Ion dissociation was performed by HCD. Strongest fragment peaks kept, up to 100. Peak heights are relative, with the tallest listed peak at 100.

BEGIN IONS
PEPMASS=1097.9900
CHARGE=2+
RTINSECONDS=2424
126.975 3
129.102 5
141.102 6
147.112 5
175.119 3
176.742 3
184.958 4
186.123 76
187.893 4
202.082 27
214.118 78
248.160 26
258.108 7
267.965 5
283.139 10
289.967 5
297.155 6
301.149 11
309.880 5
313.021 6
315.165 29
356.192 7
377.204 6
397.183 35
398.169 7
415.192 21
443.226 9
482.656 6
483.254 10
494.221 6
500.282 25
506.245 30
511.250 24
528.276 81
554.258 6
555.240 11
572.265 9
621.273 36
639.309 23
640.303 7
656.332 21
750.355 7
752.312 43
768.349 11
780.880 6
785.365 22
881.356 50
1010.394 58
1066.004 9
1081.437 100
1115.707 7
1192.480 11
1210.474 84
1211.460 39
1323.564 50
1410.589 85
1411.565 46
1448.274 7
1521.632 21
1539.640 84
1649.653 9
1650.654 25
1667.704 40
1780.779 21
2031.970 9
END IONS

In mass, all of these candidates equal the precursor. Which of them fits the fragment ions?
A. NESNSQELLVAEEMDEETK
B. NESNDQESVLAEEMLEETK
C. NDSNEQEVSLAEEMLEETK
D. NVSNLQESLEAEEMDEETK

Answer: D (NVSNLQESLEAEEMDEETK).

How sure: confident
Peak identities: 147.112 (y1); 248.160 (y2); 377.204 (y3); 506.245 (y4); 621.273 (y5); 752.312 (y6); 881.356 (y7); 1010.394 (y8); 1081.437 (y9); 1210.474 (y10); 1323.564 (y11); 1410.589 (y12); 1539.640 (y13); 1667.704 (y14); 1780.779 (y15); 214.118 (b2); 301.149 (b3); 415.192 (b4); 528.276 (b5); 656.332 (b6); 785.365 (b7); 129.102 (y1-H2O); 1192.480 (y10-H2O); 1521.632 (y13-H2O); 1650.654 (y14-NH3); 283.139 (b3-H2O); 397.183 (b4-H2O); 398.169 (b4-NH3); 511.250 (b5-NH3); 639.309 (b6-NH3); 768.349 (b7-NH3); 186.123 (a2); 500.282 (a5); 202.082 (int. SN); 258.108 (int. QE); 297.155 (int. SNL-H2O); 315.165 (int. SNL); 356.192 (int. NLQ); 443.226 (int. SNLQ)